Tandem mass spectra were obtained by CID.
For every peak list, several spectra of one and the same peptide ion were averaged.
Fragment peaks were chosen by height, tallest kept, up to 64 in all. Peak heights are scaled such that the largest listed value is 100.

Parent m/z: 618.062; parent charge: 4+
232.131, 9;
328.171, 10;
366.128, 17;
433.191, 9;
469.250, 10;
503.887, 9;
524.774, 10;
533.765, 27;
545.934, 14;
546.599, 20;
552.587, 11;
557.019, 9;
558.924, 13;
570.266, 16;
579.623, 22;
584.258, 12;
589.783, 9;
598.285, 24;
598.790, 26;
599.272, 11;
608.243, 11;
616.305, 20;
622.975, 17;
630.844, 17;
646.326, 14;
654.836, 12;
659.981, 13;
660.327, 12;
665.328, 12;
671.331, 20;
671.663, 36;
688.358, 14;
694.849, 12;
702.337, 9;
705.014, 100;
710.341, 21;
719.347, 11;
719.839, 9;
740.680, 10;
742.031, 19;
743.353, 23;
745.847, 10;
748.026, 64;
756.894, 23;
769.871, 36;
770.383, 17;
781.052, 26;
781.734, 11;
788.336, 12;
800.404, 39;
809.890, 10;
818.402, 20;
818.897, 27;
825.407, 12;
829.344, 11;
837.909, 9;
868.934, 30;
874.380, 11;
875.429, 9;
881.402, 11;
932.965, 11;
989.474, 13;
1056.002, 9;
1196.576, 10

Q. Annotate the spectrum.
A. 524.77 y9²⁺, 630.84 y11²⁺, 688.36 y12²⁺, 756.89 y13²⁺, 800.40 y14²⁺, 868.93 y15²⁺, 579.62 y15³⁺, 932.97 y16²⁺, 671.33 y17³⁺, 705.01 y18³⁺, 748.03 y19³⁺, 781.05 y20³⁺, 818.40 b15²⁺, 545.93 b15³⁺, 702.34 b13-H2O²⁺, 809.89 b15-NH3²⁺, 671.66 y17³⁺ 13C, 818.90 b15²⁺ 13C

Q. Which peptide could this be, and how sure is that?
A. GAVETFQHSHDVLTLAYRPDGR
Match probability: 99%

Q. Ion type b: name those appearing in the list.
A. b15.

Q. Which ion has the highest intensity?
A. m/z 705.014 is due to y18³⁺, that is, the last 18 residues (TFQHSHDVLTLAYRPDGR), charge 3+.

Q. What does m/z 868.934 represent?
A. It is y15²⁺ at m/z 868.934: the last 15 residues (HSHDVLTLAYRPDGR), charge 2+.

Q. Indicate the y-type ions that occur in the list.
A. y9, y11, y12, y13, y14, y15, y16, y17, y18, y19 and y20.